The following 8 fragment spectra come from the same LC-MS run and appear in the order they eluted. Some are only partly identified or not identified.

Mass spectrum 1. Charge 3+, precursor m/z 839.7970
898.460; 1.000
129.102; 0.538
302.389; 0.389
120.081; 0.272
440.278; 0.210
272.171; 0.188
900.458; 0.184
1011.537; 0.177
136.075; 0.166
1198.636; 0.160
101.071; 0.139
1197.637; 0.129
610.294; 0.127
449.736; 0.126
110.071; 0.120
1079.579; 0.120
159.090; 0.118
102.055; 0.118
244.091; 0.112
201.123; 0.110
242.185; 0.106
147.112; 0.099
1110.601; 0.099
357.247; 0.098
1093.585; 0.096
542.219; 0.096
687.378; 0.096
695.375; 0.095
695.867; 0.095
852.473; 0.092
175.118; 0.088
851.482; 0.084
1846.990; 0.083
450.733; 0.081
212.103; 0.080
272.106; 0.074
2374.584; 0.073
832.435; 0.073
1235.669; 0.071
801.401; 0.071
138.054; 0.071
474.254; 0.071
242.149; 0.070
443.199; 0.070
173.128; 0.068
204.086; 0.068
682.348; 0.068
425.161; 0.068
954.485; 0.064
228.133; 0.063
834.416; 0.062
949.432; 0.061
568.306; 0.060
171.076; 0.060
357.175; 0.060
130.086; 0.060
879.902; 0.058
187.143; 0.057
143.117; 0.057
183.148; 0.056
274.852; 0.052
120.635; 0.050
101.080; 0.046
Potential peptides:
- LK[Methyl]PC[Carbamidomethyl]PAGIIDQLSVIPNSNEPLK 20%
- LKPC[Carbamidomethyl]PAGIID[Methyl]QLSVIPNSNEPLK 5%
Matched peaks under the best match:
898.460; 1.000 (y8)
129.102; 0.538 (y1-H2O)
302.389; 0.389 (unknown)
120.081; 0.272 (unknown)
440.278; 0.210 (unknown)
272.171; 0.188 (unknown)
900.458; 0.184 (unknown)
1011.537; 0.177 (y9)
136.075; 0.166 (unknown)
1198.636; 0.160 (y11 iso1)
101.071; 0.139 (imm(Q))
1197.637; 0.129 (y11)
610.294; 0.127 (unknown)
449.736; 0.126 (y8^2)
110.071; 0.120 (unknown)
1079.579; 0.120 (b10)
159.090; 0.118 (unknown)
102.055; 0.118 (imm(E))
244.091; 0.112 (unknown)
201.123; 0.110 (unknown)
242.185; 0.106 (y2-H2O)
147.112; 0.099 (y1)
1110.601; 0.099 (y10)
357.247; 0.098 (y3)
1093.585; 0.096 (y10-NH3)
542.219; 0.096 (int. PNSNE)
687.378; 0.096 (y6)
695.375; 0.095 (b13-H2O^2)
695.867; 0.095 (b13-NH3^2)
852.473; 0.092 (b8 iso1)
175.118; 0.088 (unknown)
851.482; 0.084 (b8)
1846.990; 0.083 (unknown)
450.733; 0.081 (unknown)
212.103; 0.080 (unknown)
272.106; 0.074 (unknown)
2374.584; 0.073 (unknown)
832.435; 0.073 (unknown)
1235.669; 0.071 (unknown)
801.401; 0.071 (y7)
138.054; 0.071 (unknown)
474.254; 0.071 (unknown)
242.149; 0.070 (int. AGI)
443.199; 0.070 (unknown)
173.128; 0.068 (unknown)
204.086; 0.068 (unknown)
682.348; 0.068 (unknown)
425.161; 0.068 (unknown)
954.485; 0.064 (unknown)
228.133; 0.063 (unknown)
834.416; 0.062 (unknown)
949.432; 0.061 (unknown)
568.306; 0.060 (unknown)
171.076; 0.060 (unknown)
357.175; 0.060 (int. IDQ)
130.086; 0.060 (y1-NH3)
879.902; 0.058 (unknown)
187.143; 0.057 (unknown)
143.117; 0.057 (unknown)
183.148; 0.056 (unknown)
274.852; 0.052 (unknown)
120.635; 0.050 (unknown)
101.080; 0.046 (unknown)

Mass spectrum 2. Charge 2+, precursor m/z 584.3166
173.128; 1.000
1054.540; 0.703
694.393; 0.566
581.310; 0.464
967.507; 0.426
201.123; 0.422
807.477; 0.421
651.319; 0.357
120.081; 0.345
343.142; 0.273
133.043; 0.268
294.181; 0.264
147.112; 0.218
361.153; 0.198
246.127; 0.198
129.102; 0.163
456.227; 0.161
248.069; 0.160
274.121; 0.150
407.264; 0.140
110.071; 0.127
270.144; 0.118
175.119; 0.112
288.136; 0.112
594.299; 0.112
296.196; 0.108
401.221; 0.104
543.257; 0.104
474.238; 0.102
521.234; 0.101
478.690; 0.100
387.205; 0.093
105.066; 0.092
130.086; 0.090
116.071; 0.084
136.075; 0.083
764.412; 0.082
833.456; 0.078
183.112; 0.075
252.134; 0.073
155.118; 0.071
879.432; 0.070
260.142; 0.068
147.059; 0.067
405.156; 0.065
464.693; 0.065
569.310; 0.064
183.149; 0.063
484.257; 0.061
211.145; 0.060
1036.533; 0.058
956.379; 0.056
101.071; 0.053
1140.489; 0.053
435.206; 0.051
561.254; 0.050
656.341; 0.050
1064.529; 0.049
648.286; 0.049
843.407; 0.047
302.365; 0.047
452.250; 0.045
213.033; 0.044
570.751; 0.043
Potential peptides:
- ISC[Carbamidomethyl]LLC[Propionamide]IFK 90%
Matched peaks:
173.128; 1.000 (a2)
1054.540; 0.703 (y8)
694.393; 0.566 (y5)
581.310; 0.464 (y4)
967.507; 0.426 (y7)
201.123; 0.422 (b2)
807.477; 0.421 (y6)
651.319; 0.357 (unknown)
120.081; 0.345 (imm(F))
343.142; 0.273 (b3-H2O)
133.043; 0.268 (imm(C(cam)))
294.181; 0.264 (y2)
147.112; 0.218 (y1)
361.153; 0.198 (b3)
246.127; 0.198 (int. C[Carbamidomethyl]L-CO)
129.102; 0.163 (y1-H2O)
456.227; 0.161 (b4-H2O)
248.069; 0.160 (int. SC[Carbamidomethyl])
274.121; 0.150 (int. C[Carbamidomethyl]L)
407.264; 0.140 (y3)
110.071; 0.127 (unknown)
270.144; 0.118 (unknown)
175.119; 0.112 (unknown)
288.136; 0.112 (int. LC[Propionamide])
594.299; 0.112 (unknown)
296.196; 0.108 (unknown)
401.221; 0.104 (int. LLC[Propionamide])
543.257; 0.104 (unknown)
474.238; 0.102 (b4)
521.234; 0.101 (unknown)
478.690; 0.100 (unknown)
387.205; 0.093 (int. C[Carbamidomethyl]LL)
105.066; 0.092 (unknown)
130.086; 0.090 (y1-NH3)
116.071; 0.084 (unknown)
136.075; 0.083 (unknown)
764.412; 0.082 (unknown)
833.456; 0.078 (unknown)
183.112; 0.075 (b2-H2O)
252.134; 0.073 (unknown)
155.118; 0.071 (unknown)
879.432; 0.070 (unknown)
260.142; 0.068 (int. LC[Propionamide]-CO)
147.059; 0.067 (unknown)
405.156; 0.065 (unknown)
464.693; 0.065 (unknown)
569.310; 0.064 (b5-H2O)
183.149; 0.063 (unknown)
484.257; 0.061 (y7^2)
211.145; 0.060 (unknown)
1036.533; 0.058 (y8-H2O)
956.379; 0.056 (unknown)
101.071; 0.053 (unknown)
1140.489; 0.053 (unknown)
435.206; 0.051 (int. C[Propionamide]IF)
561.254; 0.050 (int. C[Carbamidomethyl]LLC[Propionamide])
656.341; 0.050 (unknown)
1064.529; 0.049 (unknown)
648.286; 0.049 (unknown)
843.407; 0.047 (unknown)
302.365; 0.047 (unknown)
452.250; 0.045 (unknown)
213.033; 0.044 (unknown)
570.751; 0.043 (unknown)

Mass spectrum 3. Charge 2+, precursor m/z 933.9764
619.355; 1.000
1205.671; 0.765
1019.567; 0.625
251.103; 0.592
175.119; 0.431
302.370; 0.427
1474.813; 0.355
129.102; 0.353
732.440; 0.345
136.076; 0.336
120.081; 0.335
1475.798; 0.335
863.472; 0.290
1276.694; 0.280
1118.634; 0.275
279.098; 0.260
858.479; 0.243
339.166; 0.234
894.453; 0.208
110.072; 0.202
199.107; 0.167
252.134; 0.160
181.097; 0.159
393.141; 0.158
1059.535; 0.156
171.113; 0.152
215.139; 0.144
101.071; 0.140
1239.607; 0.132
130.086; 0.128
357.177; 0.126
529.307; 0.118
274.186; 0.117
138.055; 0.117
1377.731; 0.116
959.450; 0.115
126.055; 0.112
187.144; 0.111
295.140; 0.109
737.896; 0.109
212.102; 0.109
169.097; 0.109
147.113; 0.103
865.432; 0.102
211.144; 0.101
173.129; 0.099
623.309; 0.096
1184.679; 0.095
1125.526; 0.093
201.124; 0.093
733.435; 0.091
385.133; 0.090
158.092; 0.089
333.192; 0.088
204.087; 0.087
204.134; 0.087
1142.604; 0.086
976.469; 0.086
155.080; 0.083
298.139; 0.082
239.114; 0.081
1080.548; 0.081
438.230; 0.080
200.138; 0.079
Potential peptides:
- DYNPTASVK[Formyl]MLPTFVR 90%
Matched peaks:
619.355; 1.000 (y5)
1205.671; 0.765 (y10)
1019.567; 0.625 (y8)
251.103; 0.592 (a2)
175.119; 0.431 (y1)
302.370; 0.427 (unknown)
1474.813; 0.355 (y13)
129.102; 0.353 (unknown)
732.440; 0.345 (y6)
136.076; 0.336 (imm(Y))
120.081; 0.335 (imm(F))
1475.798; 0.335 (y13 iso1)
863.472; 0.290 (y7)
1276.694; 0.280 (y11)
1118.634; 0.275 (y9)
279.098; 0.260 (b2)
858.479; 0.243 (unknown)
339.166; 0.234 (unknown)
894.453; 0.208 (unknown)
110.072; 0.202 (unknown)
199.107; 0.167 (int. PT)
252.134; 0.160 (unknown)
181.097; 0.159 (int. PT-H2O)
393.141; 0.158 (b3)
1059.535; 0.156 (unknown)
171.113; 0.152 (int. PT-CO)
215.139; 0.144 (unknown)
101.071; 0.140 (unknown)
1239.607; 0.132 (unknown)
130.086; 0.128 (unknown)
357.177; 0.126 (int. PTAS)
529.307; 0.118 (unknown)
274.186; 0.117 (y2)
138.055; 0.117 (unknown)
1377.731; 0.116 (y12)
959.450; 0.115 (unknown)
126.055; 0.112 (unknown)
187.144; 0.111 (unknown)
295.140; 0.109 (unknown)
737.896; 0.109 (y13^2)
212.102; 0.109 (int. NP)
169.097; 0.109 (unknown)
147.113; 0.103 (unknown)
865.432; 0.102 (unknown)
211.144; 0.101 (int. LP)
173.129; 0.099 (unknown)
623.309; 0.096 (unknown)
1184.679; 0.095 (unknown)
1125.526; 0.093 (unknown)
201.124; 0.093 (unknown)
733.435; 0.091 (y6 iso1)
385.133; 0.090 (unknown)
158.092; 0.089 (y1-NH3)
333.192; 0.088 (unknown)
204.087; 0.087 (unknown)
204.134; 0.087 (unknown)
1142.604; 0.086 (unknown)
976.469; 0.086 (unknown)
155.080; 0.083 (unknown)
298.139; 0.082 (unknown)
239.114; 0.081 (unknown)
1080.548; 0.081 (unknown)
438.230; 0.080 (unknown)
200.138; 0.079 (unknown)

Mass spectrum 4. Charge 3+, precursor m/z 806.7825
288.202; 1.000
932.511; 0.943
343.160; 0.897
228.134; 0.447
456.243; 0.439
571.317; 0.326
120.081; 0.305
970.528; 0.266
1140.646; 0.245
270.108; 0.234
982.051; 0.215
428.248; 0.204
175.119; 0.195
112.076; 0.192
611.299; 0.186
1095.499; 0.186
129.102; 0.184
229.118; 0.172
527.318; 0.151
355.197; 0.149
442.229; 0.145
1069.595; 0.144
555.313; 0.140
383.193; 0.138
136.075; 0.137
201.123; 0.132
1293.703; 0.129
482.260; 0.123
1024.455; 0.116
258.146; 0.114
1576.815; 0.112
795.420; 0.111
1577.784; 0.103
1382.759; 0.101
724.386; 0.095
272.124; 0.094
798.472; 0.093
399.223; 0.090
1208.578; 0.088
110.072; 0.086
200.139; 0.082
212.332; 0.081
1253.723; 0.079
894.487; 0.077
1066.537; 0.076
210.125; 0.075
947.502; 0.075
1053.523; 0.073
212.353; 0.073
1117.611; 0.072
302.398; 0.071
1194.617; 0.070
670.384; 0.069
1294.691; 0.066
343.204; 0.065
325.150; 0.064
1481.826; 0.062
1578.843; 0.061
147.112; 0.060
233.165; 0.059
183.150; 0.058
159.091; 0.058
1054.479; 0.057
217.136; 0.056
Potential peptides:
- ARDIVPGDIVE[Methyl]VAVGDKVPADIR 40%
- ARDIVPGDIVE[Methyl]VAVGDKVPADLR 40%
Matched peaks under the best match:
288.202; 1.000 (y2)
932.511; 0.943 (y18^2)
343.160; 0.897 (int. AVGD)
228.134; 0.447 (int. AVG)
456.243; 0.439 (unknown)
571.317; 0.326 (y5)
120.081; 0.305 (unknown)
970.528; 0.266 (y9)
1140.646; 0.245 (y11)
270.108; 0.234 (int. PGD)
982.051; 0.215 (y19^2)
428.248; 0.204 (unknown)
175.119; 0.195 (y1)
112.076; 0.192 (unknown)
611.299; 0.186 (unknown)
1095.499; 0.186 (unknown)
129.102; 0.184 (unknown)
229.118; 0.172 (y4-NH3^2)
527.318; 0.151 (unknown)
355.197; 0.149 (b7^2)
442.229; 0.145 (unknown)
1069.595; 0.144 (y10)
555.313; 0.140 (b5)
383.193; 0.138 (int. PGDI)
136.075; 0.137 (unknown)
201.123; 0.132 (unknown)
1293.703; 0.129 (unknown)
482.260; 0.123 (int. PGDIV)
1024.455; 0.116 (unknown)
258.146; 0.114 (unknown)
1576.815; 0.112 (unknown)
795.420; 0.111 (unknown)
1577.784; 0.103 (unknown)
1382.759; 0.101 (y13)
724.386; 0.095 (unknown)
272.124; 0.094 (int. VGD)
798.472; 0.093 (y7)
399.223; 0.090 (unknown)
1208.578; 0.088 (unknown)
110.072; 0.086 (unknown)
200.139; 0.082 (unknown)
212.332; 0.081 (unknown)
1253.723; 0.079 (unknown)
894.487; 0.077 (unknown)
1066.537; 0.076 (unknown)
210.125; 0.075 (unknown)
947.502; 0.075 (unknown)
1053.523; 0.073 (unknown)
212.353; 0.073 (unknown)
1117.611; 0.072 (unknown)
302.398; 0.071 (unknown)
1194.617; 0.070 (unknown)
670.384; 0.069 (y6)
1294.691; 0.066 (unknown)
343.204; 0.065 (unknown)
325.150; 0.064 (unknown)
1481.826; 0.062 (y14)
1578.843; 0.061 (unknown)
147.112; 0.060 (unknown)
233.165; 0.059 (unknown)
183.150; 0.058 (unknown)
159.091; 0.058 (unknown)
1054.479; 0.057 (unknown)
217.136; 0.056 (unknown)

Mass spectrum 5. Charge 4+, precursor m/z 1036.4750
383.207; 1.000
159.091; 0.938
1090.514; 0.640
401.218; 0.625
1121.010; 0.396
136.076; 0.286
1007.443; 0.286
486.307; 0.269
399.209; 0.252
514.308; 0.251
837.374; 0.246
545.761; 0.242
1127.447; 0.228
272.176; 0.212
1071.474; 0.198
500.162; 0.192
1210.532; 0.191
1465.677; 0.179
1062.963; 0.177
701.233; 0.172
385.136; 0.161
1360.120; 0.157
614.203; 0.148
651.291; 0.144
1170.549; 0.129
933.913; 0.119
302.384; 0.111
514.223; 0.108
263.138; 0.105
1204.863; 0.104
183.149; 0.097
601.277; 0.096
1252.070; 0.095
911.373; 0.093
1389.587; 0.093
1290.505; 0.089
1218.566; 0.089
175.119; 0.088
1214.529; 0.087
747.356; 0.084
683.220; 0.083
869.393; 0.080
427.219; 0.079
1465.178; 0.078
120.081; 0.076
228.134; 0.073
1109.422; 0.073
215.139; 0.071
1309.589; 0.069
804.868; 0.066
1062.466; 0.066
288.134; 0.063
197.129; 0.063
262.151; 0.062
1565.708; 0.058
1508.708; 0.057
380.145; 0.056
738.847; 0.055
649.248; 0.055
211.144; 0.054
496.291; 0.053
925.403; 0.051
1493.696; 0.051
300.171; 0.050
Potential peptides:
- LTWIPGDDN[Deamidated]NSPITDYVVQFEEDQFQPGVWHDHSR 60%
- LTWIPGDDNN[Deamidated]SPITDYVVQFEEDQFQPGVWHDHSR 30%
Matched peaks under the best match:
383.207; 1.000 (b3-H2O)
159.091; 0.938 (imm(W))
1090.514; 0.640 (y9)
401.218; 0.625 (b3)
1121.010; 0.396 (y18^2)
136.076; 0.286 (imm(Y))
1007.443; 0.286 (y16^2)
486.307; 0.269 (a4)
399.209; 0.252 (y3)
514.308; 0.251 (b4)
837.374; 0.246 (y6)
545.761; 0.242 (y9^2)
1127.447; 0.228 (unknown)
272.176; 0.212 (int. WI-CO)
1071.474; 0.198 (y17^2)
500.162; 0.192 (int. PGDDN[Deamidated])
1210.532; 0.191 (y31^3)
1465.677; 0.179 (y24^2 iso1)
1062.963; 0.177 (y17-NH3^2)
701.233; 0.172 (unknown)
385.136; 0.161 (int. PGDD)
1360.120; 0.157 (y22^2)
614.203; 0.148 (int. PGDDN[Deamidated]N)
651.291; 0.144 (y5)
1170.549; 0.129 (y19^2)
933.913; 0.119 (y15^2)
302.384; 0.111 (unknown)
514.223; 0.108 (unknown)
263.138; 0.105 (int. YV)
1204.863; 0.104 (unknown)
183.149; 0.097 (int. IP-CO)
601.277; 0.096 (y10-NH3^2)
1252.070; 0.095 (y20^2)
911.373; 0.093 (unknown)
1389.587; 0.093 (unknown)
1290.505; 0.089 (unknown)
1218.566; 0.089 (y10)
175.119; 0.088 (y1)
1214.529; 0.087 (b11)
747.356; 0.084 (y12^2)
683.220; 0.083 (unknown)
869.393; 0.080 (y14^2)
427.219; 0.079 (int. PITD)
1465.178; 0.078 (y24^2)
120.081; 0.076 (imm(F))
228.134; 0.073 (int. VQ)
1109.422; 0.073 (unknown)
215.139; 0.071 (b2)
1309.589; 0.069 (y21^2)
804.868; 0.066 (y13^2)
1062.466; 0.066 (y17-H2O^2)
288.134; 0.063 (int. TW)
197.129; 0.063 (b2-H2O)
262.151; 0.062 (y2)
1565.708; 0.058 (y26^2)
1508.708; 0.057 (y25^2)
380.145; 0.056 (int. TDY)
738.847; 0.055 (y12-NH3^2)
649.248; 0.055 (unknown)
211.144; 0.054 (int. IP)
496.291; 0.053 (b4-H2O)
925.403; 0.051 (y15-NH3^2)
1493.696; 0.051 (y12)
300.171; 0.050 (int. WI)

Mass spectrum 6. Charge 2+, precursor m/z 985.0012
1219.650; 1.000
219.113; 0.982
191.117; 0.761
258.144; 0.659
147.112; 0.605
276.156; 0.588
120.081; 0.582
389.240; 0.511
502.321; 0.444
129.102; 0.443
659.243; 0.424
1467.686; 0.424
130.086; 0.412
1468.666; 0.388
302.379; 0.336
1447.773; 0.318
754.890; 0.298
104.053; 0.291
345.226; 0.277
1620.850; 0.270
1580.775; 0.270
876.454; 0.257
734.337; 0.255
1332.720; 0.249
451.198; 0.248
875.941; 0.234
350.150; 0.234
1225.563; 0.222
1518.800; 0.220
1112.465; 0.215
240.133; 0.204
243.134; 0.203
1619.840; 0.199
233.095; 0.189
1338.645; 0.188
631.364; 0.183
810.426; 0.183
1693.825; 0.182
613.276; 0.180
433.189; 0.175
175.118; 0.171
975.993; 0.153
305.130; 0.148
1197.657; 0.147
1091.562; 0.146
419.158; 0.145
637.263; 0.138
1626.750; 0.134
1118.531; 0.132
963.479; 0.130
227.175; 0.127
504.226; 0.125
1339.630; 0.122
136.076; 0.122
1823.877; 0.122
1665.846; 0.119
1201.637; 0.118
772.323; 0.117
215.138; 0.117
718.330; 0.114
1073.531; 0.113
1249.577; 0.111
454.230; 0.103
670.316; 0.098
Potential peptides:
- AFMTADLPNELIELLEK and a sodium ion in place of a proton (+21.982 Da), position not fixed by the fragments 90%
Matched peaks:
1219.650; 1.000 (unknown)
219.113; 0.982 (b2)
191.117; 0.761 (a2)
258.144; 0.659 (y2-H2O)
147.112; 0.605 (y1)
276.156; 0.588 (y2)
120.081; 0.582 (imm(F))
389.240; 0.511 (y3)
502.321; 0.444 (y4)
129.102; 0.443 (y1-H2O)
659.243; 0.424 (b6)
1467.686; 0.424 (b13)
130.086; 0.412 (y1-NH3)
1468.666; 0.388 (b13 iso1)
302.379; 0.336 (unknown)
1447.773; 0.318 (y12)
754.890; 0.298 (unknown)
104.053; 0.291 (imm(M))
345.226; 0.277 (unknown)
1620.850; 0.270 (y14 iso1)
1580.775; 0.270 (b14)
876.454; 0.257 (y15^2 iso1)
734.337; 0.255 (unknown)
1332.720; 0.249 (unknown)
451.198; 0.248 (b4)
875.941; 0.234 (y15^2)
350.150; 0.234 (b3)
1225.563; 0.222 (b11)
1518.800; 0.220 (y13)
1112.465; 0.215 (b10)
240.133; 0.204 (unknown)
243.134; 0.203 (int. EL)
1619.840; 0.199 (y14)
233.095; 0.189 (int. MT)
1338.645; 0.188 (b12)
631.364; 0.183 (y5)
810.426; 0.183 (y14^2)
1693.825; 0.182 (b15)
613.276; 0.180 (unknown)
433.189; 0.175 (b4-H2O)
175.118; 0.171 (unknown)
975.993; 0.153 (precursor-H2O^2)
305.130; 0.148 (unknown)
1197.657; 0.147 (y10)
1091.562; 0.146 (unknown)
419.158; 0.145 (unknown)
637.263; 0.138 (unknown)
1626.750; 0.134 (unknown)
1118.531; 0.132 (unknown)
963.479; 0.130 (unknown)
227.175; 0.127 (int. LI)
504.226; 0.125 (b5-H2O)
1339.630; 0.122 (b12 iso1)
136.076; 0.122 (unknown)
1823.877; 0.122 (unknown)
1665.846; 0.119 (a15)
1201.637; 0.118 (unknown)
772.323; 0.117 (b7)
215.138; 0.117 (int. EL-CO)
718.330; 0.114 (unknown)
1073.531; 0.113 (unknown)
1249.577; 0.111 (unknown)
454.230; 0.103 (int. LPNE)
670.316; 0.098 (unknown)

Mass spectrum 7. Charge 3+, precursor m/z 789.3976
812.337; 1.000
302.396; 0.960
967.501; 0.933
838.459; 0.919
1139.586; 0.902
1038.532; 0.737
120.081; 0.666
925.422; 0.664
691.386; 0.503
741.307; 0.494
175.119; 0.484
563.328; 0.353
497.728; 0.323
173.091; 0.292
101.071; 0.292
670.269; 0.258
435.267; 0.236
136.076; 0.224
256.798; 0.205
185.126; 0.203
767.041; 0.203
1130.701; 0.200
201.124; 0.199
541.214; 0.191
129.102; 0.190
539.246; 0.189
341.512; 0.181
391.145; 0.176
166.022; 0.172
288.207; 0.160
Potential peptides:
- DPQEAEAALSTLTAEFQQFLR with an M+1 precursor 99%
Matched peaks:
812.337; 1.000 (b8)
302.396; 0.960 (unknown)
967.501; 0.933 (y7)
838.459; 0.919 (y6)
1139.586; 0.902 (y9)
1038.532; 0.737 (y8)
120.081; 0.666 (imm(F))
925.422; 0.664 (b9)
691.386; 0.503 (y5)
741.307; 0.494 (b7)
175.119; 0.484 (y1)
563.328; 0.353 (y4)
497.728; 0.323 (unknown)
173.091; 0.292 (int. TA)
101.071; 0.292 (imm(Q))
670.269; 0.258 (b6)
435.267; 0.236 (y3)
136.076; 0.224 (unknown)
256.798; 0.205 (unknown)
185.126; 0.203 (int. AL)
767.041; 0.203 (unknown)
1130.701; 0.200 (unknown)
201.124; 0.199 (int. LS)
541.214; 0.191 (b5)
129.102; 0.190 (unknown)
539.246; 0.189 (unknown)
341.512; 0.181 (unknown)
391.145; 0.176 (unknown)
166.022; 0.172 (unknown)
288.207; 0.160 (y2)

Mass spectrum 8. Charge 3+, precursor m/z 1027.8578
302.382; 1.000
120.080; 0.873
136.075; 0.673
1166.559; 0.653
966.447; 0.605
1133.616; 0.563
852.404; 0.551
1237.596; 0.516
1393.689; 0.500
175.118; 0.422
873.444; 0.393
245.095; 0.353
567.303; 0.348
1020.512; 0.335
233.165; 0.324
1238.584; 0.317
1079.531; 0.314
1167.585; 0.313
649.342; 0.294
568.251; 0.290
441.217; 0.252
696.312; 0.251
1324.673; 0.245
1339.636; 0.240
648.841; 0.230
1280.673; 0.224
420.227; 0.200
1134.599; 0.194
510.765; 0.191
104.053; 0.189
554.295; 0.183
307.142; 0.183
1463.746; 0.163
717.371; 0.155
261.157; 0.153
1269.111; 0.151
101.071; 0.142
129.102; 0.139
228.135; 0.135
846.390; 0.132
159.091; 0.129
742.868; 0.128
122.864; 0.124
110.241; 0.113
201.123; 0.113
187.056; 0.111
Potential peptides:
- FIPM[Oxidation]PVLYGVFLYMGVASLNGVQFMDR with an M+1 precursor 70%
- FIP[Oxidation]MPVLYGVFLYMGVASLNGVQFMDR with an M+1 precursor 10%
- FIPMP[Oxidation]VLYGVFLYMGVASLNGVQFMDR with an M+1 precursor 10%
Matched peaks under the best match:
302.382; 1.000 (unknown)
120.080; 0.873 (imm(F))
136.075; 0.673 (imm(Y))
1166.559; 0.653 (y10)
966.447; 0.605 (y8)
1133.616; 0.563 (b10)
852.404; 0.551 (y7)
1237.596; 0.516 (y11)
1393.689; 0.500 (y13)
175.118; 0.422 (y1)
873.444; 0.393 (unknown)
245.095; 0.353 (int. PM[Oxidation])
567.303; 0.348 (unknown)
1020.512; 0.335 (unknown)
233.165; 0.324 (a2)
1238.584; 0.317 (y11 iso1)
1079.531; 0.314 (y9)
1167.585; 0.313 (unknown)
649.342; 0.294 (unknown)
568.251; 0.290 (y4)
441.217; 0.252 (int. PM[Oxidation]PV)
696.312; 0.251 (y5)
1324.673; 0.245 (unknown)
1339.636; 0.240 (unknown)
648.841; 0.230 (unknown)
1280.673; 0.224 (b11)
420.227; 0.200 (unknown)
1134.599; 0.194 (unknown)
510.765; 0.191 (unknown)
104.053; 0.189 (imm(M))
554.295; 0.183 (int. PM[Oxidation]PVL)
307.142; 0.183 (unknown)
1463.746; 0.163 (unknown)
717.371; 0.155 (int. PM[Oxidation]PVLY)
261.157; 0.153 (b2)
1269.111; 0.151 (unknown)
101.071; 0.142 (imm(Q))
129.102; 0.139 (unknown)
228.135; 0.135 (int. LN)
846.390; 0.132 (unknown)
159.091; 0.129 (unknown)
742.868; 0.128 (unknown)
122.864; 0.124 (unknown)
110.241; 0.113 (unknown)
201.123; 0.113 (int. SL)
187.056; 0.111 (unknown)

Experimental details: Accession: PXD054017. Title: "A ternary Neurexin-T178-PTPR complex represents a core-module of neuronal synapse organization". Species listed for the study: Mus musculus and Rattus norvegicus. Sample details: material: brain membrane fraction; treatment: none (input membranes); method: Q Exactive HF-X, HCD top25. The proteins underwent trypsin digestion. Peptide fragmentation: HCD.